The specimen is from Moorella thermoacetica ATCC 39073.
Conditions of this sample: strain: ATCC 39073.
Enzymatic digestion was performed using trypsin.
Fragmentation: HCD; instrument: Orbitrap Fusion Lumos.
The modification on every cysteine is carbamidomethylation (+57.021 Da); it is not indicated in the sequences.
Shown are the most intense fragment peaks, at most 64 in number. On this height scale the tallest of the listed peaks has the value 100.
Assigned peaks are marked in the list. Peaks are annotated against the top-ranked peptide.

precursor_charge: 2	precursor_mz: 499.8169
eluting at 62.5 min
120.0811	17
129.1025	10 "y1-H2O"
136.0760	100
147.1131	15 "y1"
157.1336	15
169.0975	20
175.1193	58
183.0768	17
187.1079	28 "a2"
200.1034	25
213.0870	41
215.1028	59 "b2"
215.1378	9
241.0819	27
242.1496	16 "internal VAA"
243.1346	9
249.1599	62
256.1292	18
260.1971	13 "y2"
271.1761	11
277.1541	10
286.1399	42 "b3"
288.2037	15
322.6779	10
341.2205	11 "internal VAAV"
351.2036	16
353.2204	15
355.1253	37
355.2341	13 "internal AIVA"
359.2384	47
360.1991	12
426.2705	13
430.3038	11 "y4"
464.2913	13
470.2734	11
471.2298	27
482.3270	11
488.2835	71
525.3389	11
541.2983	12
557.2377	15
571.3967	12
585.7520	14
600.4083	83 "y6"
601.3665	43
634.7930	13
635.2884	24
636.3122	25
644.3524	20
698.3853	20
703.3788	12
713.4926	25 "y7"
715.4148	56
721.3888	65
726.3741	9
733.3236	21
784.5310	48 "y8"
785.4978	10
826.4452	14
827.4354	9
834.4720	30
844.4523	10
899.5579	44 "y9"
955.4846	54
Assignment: VDAIVAAVIK
Assignment confidence: almost certain
Mods: none
Molecular formula: C46H83N11O13
Calculated mass: 997.6172 Da
Error: +2.1 ppm
Matched intensity: 25%
Cleavages seen: 7 of 9
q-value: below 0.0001
Observed mass: 997.619 Da
Stretches of unproven order: V5-A6, A7-V8